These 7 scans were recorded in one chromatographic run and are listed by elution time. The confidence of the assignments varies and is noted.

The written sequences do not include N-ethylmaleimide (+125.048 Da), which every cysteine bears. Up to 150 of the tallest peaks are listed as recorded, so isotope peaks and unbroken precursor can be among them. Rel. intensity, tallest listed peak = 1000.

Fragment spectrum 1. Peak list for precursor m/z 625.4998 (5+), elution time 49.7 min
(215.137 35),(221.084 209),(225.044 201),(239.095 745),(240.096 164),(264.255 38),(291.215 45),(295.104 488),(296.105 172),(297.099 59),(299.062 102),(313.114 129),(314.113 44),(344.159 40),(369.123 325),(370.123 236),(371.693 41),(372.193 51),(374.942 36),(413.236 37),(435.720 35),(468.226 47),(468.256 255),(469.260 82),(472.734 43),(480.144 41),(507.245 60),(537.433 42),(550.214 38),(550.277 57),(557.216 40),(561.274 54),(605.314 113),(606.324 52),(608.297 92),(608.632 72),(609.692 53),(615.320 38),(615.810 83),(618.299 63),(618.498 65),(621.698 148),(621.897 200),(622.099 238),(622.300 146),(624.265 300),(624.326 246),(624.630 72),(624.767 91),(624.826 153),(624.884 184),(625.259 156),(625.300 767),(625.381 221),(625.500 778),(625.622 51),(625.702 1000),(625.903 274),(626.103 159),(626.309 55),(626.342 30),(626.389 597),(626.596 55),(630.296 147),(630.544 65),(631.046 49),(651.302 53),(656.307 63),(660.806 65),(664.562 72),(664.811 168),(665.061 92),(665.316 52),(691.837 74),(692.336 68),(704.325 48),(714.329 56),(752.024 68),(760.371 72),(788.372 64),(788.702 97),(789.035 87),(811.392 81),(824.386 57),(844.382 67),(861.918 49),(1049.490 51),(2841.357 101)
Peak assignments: 844.382: y6, 691.837: y11++, 760.371: y12++ +H, 507.245: y12+++, 608.297: y15+++ +TTT, 468.256: b4, 605.314: b5 +H, 371.693: b6++ +H, 435.720: b7++ +Q, 621.698: parent-H2O^5, 621.897: parent-NH3^5, 625.300: parent^5, 372.193: b6++ M+1, 469.260: b4 M+1, 608.632: y15+++ M+1, 622.099: parent-NH3^5 M+1, 622.300: parent-NH3^5 M+2, 625.500: parent^5 M+1, 625.702: parent^5 M+2, 625.903: parent^5 M+3, 692.336: y11++ M+1
Sequences that fit:
  RVPDHHQLDSDTTTHSHSVKNQEYYK via the M+1 peak, 0.90
Modified residues: none
Calculated mass: 3121.4602 Da
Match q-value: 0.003

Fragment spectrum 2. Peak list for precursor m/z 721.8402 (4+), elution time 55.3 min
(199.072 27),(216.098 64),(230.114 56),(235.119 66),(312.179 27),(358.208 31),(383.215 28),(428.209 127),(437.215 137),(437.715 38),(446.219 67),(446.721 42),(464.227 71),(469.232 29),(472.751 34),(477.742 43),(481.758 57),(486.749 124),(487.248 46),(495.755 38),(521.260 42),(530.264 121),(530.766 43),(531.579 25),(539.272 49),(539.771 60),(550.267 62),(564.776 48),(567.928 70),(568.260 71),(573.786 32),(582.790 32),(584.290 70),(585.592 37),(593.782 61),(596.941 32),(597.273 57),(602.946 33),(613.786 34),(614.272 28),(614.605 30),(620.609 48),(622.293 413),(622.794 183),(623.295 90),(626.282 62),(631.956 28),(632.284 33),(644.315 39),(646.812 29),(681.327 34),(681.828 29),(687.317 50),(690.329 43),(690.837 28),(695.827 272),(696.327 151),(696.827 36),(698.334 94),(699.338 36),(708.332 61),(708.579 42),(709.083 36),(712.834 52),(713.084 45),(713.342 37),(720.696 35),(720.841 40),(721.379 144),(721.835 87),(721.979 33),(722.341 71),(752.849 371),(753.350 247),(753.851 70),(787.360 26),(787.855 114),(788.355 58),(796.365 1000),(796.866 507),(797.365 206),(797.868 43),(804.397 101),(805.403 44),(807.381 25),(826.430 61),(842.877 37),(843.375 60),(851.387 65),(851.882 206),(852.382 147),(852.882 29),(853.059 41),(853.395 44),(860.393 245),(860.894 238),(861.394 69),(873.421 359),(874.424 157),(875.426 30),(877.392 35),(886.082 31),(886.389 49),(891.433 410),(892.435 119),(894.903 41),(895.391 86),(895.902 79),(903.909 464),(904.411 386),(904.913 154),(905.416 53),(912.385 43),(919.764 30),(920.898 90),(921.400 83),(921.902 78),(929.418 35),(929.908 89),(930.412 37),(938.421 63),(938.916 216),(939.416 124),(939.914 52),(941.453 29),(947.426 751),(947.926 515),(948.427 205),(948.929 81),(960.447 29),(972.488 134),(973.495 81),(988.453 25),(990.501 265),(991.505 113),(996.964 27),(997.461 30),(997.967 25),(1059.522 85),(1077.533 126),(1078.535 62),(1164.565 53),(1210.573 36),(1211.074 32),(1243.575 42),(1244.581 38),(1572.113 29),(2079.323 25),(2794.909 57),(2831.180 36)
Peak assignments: 312.179: y2 +HR, 383.215: y3 +A, 584.290: y6 +GGS, 698.334: y7 +N, 826.430: y8 +K, 941.453: y9 +D, 550.267: y11++ +SA, 593.782: y12++ +S, 1243.575: y13 +G, 622.293: y13++, 695.827: y14++ +F, 752.849: y15++ +N, 796.365: y16++ +S, 860.393: y17++ +Q, 903.909: y18++ +S, 602.946: y18+++, 947.426: y19++ +S, 631.956: y19+++, 996.964: y20++ +V, 1210.573: y25++, 807.381: y25+++, 853.059: y26+++ +H, 230.114: b3 +GAT, 464.227: b5 +PH, 804.397: b9, 891.433: b10 +S, 446.219: b10++, 990.501: b11 +V, 495.755: b11++, 1077.533: b12 +S, 539.272: b12++, 1164.565: b13 +S, 582.790: b13++, 646.812: b14++ +Q, 690.329: b15++ +S, 613.786: y13-NH3++, 687.317: y14-NH3++, 787.360: y16-H2O++, 787.855: y16-NH3++, 851.387: y17-H2O++, 851.882: y17-NH3++, 894.903: y18-H2O++, 895.391: y18-NH3++, 938.421: y19-H2O++, 938.916: y19-NH3++, 988.453: y20-NH3++, 873.421: b10-H2O, 437.215: b10-H2O++, 972.488: b11-H2O, 486.749: b11-H2O++, 1059.522: b12-H2O, 530.264: b12-H2O++, 573.786: b13-H2O++, 681.327: b15-H2O++, 216.098: internal SQ, 235.119: internal PH, 437.715: b10-H2O++ M+1, 446.721: b10++ M+1, 487.248: b11-H2O++ M+1, 530.766: b12-H2O++ M+1, 539.771: b12++ M+1, 622.794: y13++ M+1, 623.295: y13++ M+2, 681.828: b15-H2O++ M+1, 690.837: b15++ M+1, 696.327: y14++ M+1, 696.827: y14++ M+2, 699.338: y7 M+1, 753.350: y15++ M+1, 753.851: y15++ M+2, 788.355: y16-NH3++ M+1, 796.866: y16++ M+1, 797.365: y16++ M+2, 797.868: y16++ M+3, 805.403: b9 M+1, 852.382: y17-NH3++ M+1, 852.882: y17-NH3++ M+2, 853.395: y26+++ M+1, 860.894: y17++ M+1, 861.394: y17++ M+2, 874.424: b10-H2O M+1, 875.426: b10-H2O M+2, 892.435: b10 M+1, 904.411: y18++ M+1, 904.913: y18++ M+2, 905.416: y18++ M+3, 939.416: y19-NH3++ M+1, 939.914: y19-NH3++ M+2, 947.926: y19++ M+1, 948.427: y19++ M+2, 948.929: y19++ M+3, 973.495: b11-H2O M+1, 991.505: b11 M+1, 997.461: y20++ M+1, 997.967: y20++ M+2, 1078.535: b12 M+1, 1211.074: y25++ M+1, 1244.581: y13 M+1
Sequences that fit:
  GATPHPATASVSSQSNFGSSADKNGGSAHR via the M+1 peak, 0.99
Modified residues: none
Calculated mass: 2882.3292 Da
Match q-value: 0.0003

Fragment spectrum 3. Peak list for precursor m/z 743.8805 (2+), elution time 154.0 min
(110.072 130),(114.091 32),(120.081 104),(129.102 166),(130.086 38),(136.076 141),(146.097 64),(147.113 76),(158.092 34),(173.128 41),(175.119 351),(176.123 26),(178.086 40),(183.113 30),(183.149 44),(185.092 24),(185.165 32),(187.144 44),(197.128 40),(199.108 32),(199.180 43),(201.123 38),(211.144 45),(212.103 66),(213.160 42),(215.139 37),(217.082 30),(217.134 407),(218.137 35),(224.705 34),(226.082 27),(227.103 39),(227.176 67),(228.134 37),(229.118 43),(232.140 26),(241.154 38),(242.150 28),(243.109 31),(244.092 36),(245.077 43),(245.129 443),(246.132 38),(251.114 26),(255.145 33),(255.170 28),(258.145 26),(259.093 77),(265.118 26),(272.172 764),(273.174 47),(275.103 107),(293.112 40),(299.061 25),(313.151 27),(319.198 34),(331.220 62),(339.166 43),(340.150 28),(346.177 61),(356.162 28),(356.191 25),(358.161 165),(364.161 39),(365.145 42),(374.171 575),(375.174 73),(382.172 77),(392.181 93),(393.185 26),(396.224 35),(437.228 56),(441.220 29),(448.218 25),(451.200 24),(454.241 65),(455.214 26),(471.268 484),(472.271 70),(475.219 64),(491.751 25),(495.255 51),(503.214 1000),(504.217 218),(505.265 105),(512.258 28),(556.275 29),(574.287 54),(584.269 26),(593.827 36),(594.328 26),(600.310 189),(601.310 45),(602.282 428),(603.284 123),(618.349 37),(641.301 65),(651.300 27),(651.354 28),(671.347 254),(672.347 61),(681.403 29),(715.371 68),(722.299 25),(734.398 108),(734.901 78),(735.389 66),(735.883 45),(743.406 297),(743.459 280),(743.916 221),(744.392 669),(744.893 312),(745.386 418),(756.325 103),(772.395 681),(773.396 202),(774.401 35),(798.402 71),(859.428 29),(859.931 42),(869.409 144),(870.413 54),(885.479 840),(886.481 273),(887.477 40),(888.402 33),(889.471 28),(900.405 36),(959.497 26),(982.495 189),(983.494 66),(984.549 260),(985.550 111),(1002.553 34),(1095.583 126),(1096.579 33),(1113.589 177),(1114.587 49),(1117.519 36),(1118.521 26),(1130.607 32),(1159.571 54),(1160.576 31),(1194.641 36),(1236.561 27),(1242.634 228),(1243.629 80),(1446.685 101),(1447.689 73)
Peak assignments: 175.119: y1 +R, 471.268: y4 +PAQ, 600.310: y5 +E, 671.347: y6 +A, 772.395: y7 +T, 885.479: y8 +I, 984.549: y9 +V, 1113.589: y10 +E, 1242.634: y11 +E, 245.129: b2 +[+26.0157]-FA, 374.171: b3 +E, 503.214: b4 +E, 602.282: b5 +V, 715.371: b6 +I, 158.092: y1-NH3, 454.241: y4-NH3, 1095.583: y10-H2O, 356.162: b3-H2O, 584.269: b5-H2O, 798.402: b7-H2O, 146.097: a1, 217.134: a2, 346.177: a3, 475.219: a4, 574.287: a5, 185.165: internal VI-CO, 187.144: internal IT-CO, 197.128: internal IT-H2O, 199.108: internal EP-CO, 201.123: internal EV-CO, 213.160: internal VI, 215.139: internal IT, 227.103: internal EP, 229.118: internal EV, 259.093: internal EE, 340.150: internal EEV-H2O, 358.161: internal EEV, 120.081: imm F, 176.123: y1 M+1, 218.137: a2 M+1, 246.132: b2 M+1, 375.174: b3 M+1, 472.271: y4 M+1, 504.217: b4 M+1, 601.310: y5 M+1, 603.284: b5 M+1, 672.347: y6 M+1, 773.396: y7 M+1, 774.401: y7 M+2, 886.481: y8 M+1, 887.477: y8 M+2, 985.550: y9 M+1, 1096.579: y10-H2O M+1, 1114.587: y10 M+1, 1243.629: y11 M+1
Sequences that fit:
  [+26.0157]-FAEEVITAEPAQR, 0.90
Modified residues: an acetaldehyde adduct on the N-terminus
Calculated mass: 1485.7464 Da
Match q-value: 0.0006

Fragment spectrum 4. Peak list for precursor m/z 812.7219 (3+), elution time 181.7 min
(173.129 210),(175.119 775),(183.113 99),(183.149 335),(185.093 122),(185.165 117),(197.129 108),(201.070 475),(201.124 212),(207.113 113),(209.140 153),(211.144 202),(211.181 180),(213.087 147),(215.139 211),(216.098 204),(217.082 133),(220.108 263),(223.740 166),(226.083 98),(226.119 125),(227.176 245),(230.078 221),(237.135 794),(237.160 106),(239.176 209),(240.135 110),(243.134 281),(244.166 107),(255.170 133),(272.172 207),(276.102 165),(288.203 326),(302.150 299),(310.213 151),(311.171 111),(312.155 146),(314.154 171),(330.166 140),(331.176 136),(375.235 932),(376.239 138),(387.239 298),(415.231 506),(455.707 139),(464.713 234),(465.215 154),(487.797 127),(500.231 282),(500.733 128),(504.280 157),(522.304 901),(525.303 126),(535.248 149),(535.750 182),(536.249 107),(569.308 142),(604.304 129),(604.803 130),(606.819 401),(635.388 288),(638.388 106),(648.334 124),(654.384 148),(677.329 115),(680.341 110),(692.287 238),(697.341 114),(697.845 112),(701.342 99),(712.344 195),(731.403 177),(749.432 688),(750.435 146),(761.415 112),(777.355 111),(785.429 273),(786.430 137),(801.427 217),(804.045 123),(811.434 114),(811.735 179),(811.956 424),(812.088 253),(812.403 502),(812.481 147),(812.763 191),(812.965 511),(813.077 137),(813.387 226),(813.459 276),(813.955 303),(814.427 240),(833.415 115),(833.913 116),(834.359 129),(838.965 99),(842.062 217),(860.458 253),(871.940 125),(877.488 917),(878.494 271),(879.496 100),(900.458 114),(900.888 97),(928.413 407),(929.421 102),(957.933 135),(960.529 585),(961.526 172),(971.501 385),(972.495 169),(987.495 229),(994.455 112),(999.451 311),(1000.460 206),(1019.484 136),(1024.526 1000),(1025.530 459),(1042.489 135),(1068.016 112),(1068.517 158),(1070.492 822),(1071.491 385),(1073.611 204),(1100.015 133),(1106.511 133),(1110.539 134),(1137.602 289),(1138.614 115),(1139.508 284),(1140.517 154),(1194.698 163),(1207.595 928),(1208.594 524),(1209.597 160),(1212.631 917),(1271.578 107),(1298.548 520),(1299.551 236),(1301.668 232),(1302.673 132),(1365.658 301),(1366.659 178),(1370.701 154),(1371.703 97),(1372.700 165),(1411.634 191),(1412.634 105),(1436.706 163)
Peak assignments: 175.119: y1 +R, 288.203: y2 +L, 375.235: y3 +S, 522.304: y4 +F, 635.388: y5 +I, 749.432: y6 +N, 877.488: y7 +Q, 1024.526: y8 +M[+15.9949], 1137.602: y9 +I, 569.308: y9++, 1365.658: y10 +C, 1436.706: y11 +A, 1100.015: y19++, 237.135: b2 +VH, 712.344: b7, 928.413: b9 +TD, 464.713: b9++, 999.451: b10 +A, 500.231: b10++, 1070.492: b11 +A, 535.750: b11++, 1298.548: b12 +C, 1411.634: b13 +I, 900.888: b16++ +M[+15.9949]QN, 860.458: y7-NH3, 960.529: y8-CH4SO, 1073.611: y9-CH4SO, 1301.668: y10-CH4SO, 1372.700: y11-CH4SO, 1042.489: y18-H2O++, 1068.016: y19-CH4SO++, 455.707: b9-H2O++, 209.140: a2, 173.129: internal SL-CO, 183.113: internal SL-H2O, 201.124: internal SL, 216.098: internal AGS, 217.082: internal TD, 226.119: internal PAG, 276.102: internal M[+15.9949]Q, 376.239: y3 M+1, 465.215: b9++ M+1, 500.733: b10++ M+1, 536.249: b11++ M+1, 750.435: y6 M+1, 878.494: y7 M+1, 879.496: y7 M+2, 929.421: b9 M+1, 961.526: y8-CH4SO M+1, 1000.460: b10 M+1, 1025.530: y8 M+1, 1068.517: y19-CH4SO++ M+1, 1071.491: b11 M+1, 1138.614: y9 M+1, 1299.551: b12 M+1, 1302.673: y10-CH4SO M+1, 1366.659: y10 M+1, 1412.634: b13 M+1
Sequences that fit:
  VHPAGSYTDAACIM[+15.9949]QNIFSLR via the M+1 peak, 0.99
Modified residues: oxidation on M14
Calculated mass: 2434.1410 Da
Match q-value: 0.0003

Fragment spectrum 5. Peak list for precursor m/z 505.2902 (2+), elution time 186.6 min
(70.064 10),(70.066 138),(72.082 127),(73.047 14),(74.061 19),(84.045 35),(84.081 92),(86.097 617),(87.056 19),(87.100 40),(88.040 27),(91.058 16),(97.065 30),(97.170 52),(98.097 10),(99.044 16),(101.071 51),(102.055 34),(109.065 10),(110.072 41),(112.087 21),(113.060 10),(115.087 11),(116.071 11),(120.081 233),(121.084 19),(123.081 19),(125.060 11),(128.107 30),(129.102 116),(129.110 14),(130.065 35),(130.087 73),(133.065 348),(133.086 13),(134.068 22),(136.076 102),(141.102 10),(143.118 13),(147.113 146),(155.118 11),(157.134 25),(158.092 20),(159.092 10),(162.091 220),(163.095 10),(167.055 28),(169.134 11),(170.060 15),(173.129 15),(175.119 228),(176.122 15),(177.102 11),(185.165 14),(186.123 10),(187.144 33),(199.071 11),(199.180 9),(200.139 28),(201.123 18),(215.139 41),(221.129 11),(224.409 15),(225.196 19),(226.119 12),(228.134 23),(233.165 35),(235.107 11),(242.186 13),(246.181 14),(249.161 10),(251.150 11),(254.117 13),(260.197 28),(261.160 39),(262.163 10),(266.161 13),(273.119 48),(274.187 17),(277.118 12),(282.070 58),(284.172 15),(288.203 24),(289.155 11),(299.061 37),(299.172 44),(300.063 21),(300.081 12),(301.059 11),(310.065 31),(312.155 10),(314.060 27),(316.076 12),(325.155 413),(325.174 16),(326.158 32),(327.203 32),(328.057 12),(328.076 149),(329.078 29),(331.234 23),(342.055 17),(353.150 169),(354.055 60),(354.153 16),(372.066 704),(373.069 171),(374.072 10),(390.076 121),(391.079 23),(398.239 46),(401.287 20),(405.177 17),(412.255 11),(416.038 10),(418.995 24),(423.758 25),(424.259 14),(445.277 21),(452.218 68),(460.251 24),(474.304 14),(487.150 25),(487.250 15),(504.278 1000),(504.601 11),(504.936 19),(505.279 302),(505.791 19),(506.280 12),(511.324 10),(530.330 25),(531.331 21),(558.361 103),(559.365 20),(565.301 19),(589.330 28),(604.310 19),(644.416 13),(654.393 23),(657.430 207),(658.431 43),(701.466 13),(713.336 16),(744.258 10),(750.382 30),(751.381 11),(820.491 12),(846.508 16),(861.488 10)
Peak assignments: 147.113: y1 +K, 260.197: y2 +L, 331.234: y3 +A, 445.277: y4 +N, 558.361: y5 +L, 657.430: y6 +V, 820.491: y7 +Y, 353.150: b2 +[+26.0157]-YY, 452.218: b3 +V, 565.301: b4 +L, 750.382: b6 +NA, 129.102: y1-H2O, 130.087: y1-NH3, 242.186: y2-H2O, 162.091: a1, 325.155: a2, 299.172: internal LNA, 327.203: internal VLN, 398.239: internal VLNA, 412.255: internal LNAL, 72.082: imm V, 84.081: imm K-NH3, 86.097: imm L/I, 87.056: imm N, 136.076: imm Y, 87.100: imm L/I M+1, 163.095: a1 M+1, 326.158: a2 M+1, 354.153: b2 M+1, 559.365: y5 M+1, 658.431: y6 M+1, 751.381: b6 M+1
Sequences that fit:
  [+26.0157]-YYVLNALK, 0.80

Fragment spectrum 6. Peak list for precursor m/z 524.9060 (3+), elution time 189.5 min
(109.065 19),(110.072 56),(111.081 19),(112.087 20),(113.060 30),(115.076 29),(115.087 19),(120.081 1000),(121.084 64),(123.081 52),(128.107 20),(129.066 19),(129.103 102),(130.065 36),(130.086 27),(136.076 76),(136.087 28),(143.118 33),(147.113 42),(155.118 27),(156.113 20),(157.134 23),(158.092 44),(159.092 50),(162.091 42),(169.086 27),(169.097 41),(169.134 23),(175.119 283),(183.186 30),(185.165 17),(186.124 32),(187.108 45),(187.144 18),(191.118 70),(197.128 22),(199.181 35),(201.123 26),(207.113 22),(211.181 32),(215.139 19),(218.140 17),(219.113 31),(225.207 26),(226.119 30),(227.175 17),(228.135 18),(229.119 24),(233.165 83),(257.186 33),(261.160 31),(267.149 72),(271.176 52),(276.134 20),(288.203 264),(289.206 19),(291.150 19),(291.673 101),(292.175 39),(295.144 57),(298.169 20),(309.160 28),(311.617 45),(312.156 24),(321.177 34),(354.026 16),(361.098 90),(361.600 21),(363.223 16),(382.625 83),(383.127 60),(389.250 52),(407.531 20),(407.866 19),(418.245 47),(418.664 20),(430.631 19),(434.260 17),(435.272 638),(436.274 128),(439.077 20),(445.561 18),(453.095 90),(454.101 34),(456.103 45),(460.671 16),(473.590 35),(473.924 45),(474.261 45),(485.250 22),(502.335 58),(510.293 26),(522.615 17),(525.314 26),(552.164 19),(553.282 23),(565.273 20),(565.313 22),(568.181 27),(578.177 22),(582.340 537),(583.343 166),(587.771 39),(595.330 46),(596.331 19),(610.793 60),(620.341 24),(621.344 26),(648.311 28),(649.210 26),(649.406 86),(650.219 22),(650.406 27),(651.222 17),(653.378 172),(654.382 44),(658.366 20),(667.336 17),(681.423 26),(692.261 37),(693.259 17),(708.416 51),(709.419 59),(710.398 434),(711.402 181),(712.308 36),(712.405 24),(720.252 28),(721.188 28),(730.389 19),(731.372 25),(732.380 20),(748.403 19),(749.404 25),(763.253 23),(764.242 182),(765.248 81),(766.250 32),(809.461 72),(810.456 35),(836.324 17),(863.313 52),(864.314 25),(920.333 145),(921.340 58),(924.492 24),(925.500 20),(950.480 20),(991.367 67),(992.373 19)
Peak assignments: 175.119: y1 +R, 288.203: y2 +I, 435.272: y3 +F, 218.140: y3++, 582.340: y4 +F, 291.673: y4++, 653.378: y5 +A, 710.398: y6 +G, 809.461: y7 +V, 924.492: y8 +D, 453.095: b4, 649.210: b6 +PV, 764.242: b7 +D, 863.313: b8 +V, 920.333: b9 +G, 991.367: b10 +A, 158.092: y1-NH3, 271.176: y2-NH3, 418.245: y3-NH3, 565.313: y4-NH3, 186.124: a2, 129.066: internal GA, 169.134: internal PV-CO, 191.118: internal AF-CO, 197.128: internal PV, 219.113: internal AF, 228.135: internal VGA, 233.165: internal FI-CO, 261.160: internal FI, 267.149: internal FF-CO, 276.134: internal GAF, 295.144: internal FF, 312.156: internal PVD, 354.026: internal NGE[+52.9115], 112.087: imm R-NH3, 120.081: imm F, 121.084: imm F M+1, 289.206: y2 M+1, 292.175: y4++ M+1, 436.274: y3 M+1, 454.101: b4 M+1, 583.343: y4 M+1, 650.219: b6 M+1, 651.222: b6 M+2, 654.382: y5 M+1, 711.402: y6 M+1, 712.405: y6 M+2, 765.248: b7 M+1, 766.250: b7 M+2, 864.314: b8 M+1, 921.340: b9 M+1, 925.500: y8 M+1, 992.373: b10 M+1
Sequences that fit:
  VNGEPVDVGAFFIR, carrying an iron(III) ion in place of three protons (+52.911 Da) at an undetermined site, 0.90

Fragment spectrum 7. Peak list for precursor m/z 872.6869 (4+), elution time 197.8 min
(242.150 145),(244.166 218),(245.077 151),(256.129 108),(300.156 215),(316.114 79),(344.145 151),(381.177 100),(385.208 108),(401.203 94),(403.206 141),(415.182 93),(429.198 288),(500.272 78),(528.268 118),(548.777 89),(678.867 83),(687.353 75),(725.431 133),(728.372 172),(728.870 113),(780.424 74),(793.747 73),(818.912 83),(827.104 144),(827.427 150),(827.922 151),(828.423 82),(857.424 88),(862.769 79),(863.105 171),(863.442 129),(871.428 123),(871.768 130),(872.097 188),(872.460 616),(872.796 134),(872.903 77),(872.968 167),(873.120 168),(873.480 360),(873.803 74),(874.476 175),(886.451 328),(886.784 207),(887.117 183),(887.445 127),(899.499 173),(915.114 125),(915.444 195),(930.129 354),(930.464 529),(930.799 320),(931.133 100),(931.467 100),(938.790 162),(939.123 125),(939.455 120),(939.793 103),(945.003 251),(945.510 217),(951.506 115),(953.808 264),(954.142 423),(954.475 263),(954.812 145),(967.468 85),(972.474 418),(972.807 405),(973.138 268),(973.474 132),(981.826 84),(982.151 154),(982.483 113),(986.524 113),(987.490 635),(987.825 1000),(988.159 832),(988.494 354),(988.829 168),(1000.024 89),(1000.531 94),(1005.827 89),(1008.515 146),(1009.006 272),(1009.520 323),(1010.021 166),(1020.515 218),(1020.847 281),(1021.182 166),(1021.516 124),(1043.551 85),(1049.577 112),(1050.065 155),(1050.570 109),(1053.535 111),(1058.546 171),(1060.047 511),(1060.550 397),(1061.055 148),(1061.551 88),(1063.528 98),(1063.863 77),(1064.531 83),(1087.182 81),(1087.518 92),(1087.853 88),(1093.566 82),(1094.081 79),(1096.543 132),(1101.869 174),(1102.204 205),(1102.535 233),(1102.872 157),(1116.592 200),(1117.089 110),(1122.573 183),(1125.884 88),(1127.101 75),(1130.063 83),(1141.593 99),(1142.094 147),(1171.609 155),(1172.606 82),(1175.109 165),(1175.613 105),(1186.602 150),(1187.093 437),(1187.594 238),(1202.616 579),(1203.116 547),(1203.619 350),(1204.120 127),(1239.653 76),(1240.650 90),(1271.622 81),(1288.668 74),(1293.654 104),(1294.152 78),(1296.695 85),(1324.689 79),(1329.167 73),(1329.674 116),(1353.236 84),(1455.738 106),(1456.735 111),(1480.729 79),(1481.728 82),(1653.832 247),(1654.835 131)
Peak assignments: 899.499: y8, 986.524: y9 +S, 1171.609: y11 +GQ, 678.867: y13++ +GK, 300.156: b3 +LAD, 429.198: b4 +E, 528.268: b5 +V, 401.203: a4, 500.272: a5, 1172.606: y11 M+1
Sequences that fit:
  LADEVTAM[+15.9949]ANTLCELRQEGKGQSPQAESLVR via the M+2 peak, 0.55

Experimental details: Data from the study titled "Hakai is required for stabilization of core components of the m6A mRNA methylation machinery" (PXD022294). Derived from Drosophila melanogaster. Protease used: trypsin. Spectra were acquired by HCD fragmentation; the instrument was Q Exactive Plus.